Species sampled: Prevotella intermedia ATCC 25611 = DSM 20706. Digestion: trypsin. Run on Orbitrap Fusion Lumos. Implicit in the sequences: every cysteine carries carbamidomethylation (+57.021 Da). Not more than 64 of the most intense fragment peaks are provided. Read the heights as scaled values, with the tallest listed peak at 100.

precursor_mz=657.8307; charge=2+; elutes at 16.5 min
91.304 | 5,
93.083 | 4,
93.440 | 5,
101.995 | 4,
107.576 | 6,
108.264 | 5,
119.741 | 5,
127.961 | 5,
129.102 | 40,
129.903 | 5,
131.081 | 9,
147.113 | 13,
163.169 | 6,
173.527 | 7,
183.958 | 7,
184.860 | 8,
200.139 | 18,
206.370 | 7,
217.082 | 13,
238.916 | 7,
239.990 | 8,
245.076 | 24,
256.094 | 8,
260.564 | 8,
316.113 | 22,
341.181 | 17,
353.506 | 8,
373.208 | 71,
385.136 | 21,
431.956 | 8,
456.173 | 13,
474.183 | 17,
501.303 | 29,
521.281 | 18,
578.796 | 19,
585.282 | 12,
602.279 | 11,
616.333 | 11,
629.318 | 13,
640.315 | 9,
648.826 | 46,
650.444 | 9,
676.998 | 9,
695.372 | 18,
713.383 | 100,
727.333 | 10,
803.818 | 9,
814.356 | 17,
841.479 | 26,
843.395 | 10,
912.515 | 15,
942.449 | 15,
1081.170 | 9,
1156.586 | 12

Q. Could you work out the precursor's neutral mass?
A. Applying (m/z − 1.00728) × 2 yields 1313.647 Da.

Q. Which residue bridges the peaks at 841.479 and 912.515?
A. The difference is 71.036, which corresponds to alanine (A), residue mass 71.037.

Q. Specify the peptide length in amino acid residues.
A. 12 residues.

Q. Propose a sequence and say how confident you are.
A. {"GTDEAKPDKPEK": 0.99}

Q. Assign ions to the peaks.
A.
129.10,y1-H2O+
131.08,a2+
147.11,y1+
200.14,internal AK
217.08,internal TD
245.08,internal DE
256.09,b3-H2O+
316.11,internal DEA
341.18,internal KPD
373.21,y3+
385.14,b4-H2O+
456.17,b5-H2O+
474.18,b5+
501.30,y4+
521.28,y9++
578.80,y10++
602.28,b6+
616.33,y5+
629.32,y11++
648.83,p-H2O++
695.37,y6-H2O+
713.38,y6+
814.36,b8+
841.48,y7+
912.52,y8+
942.45,b9+
1156.59,y10+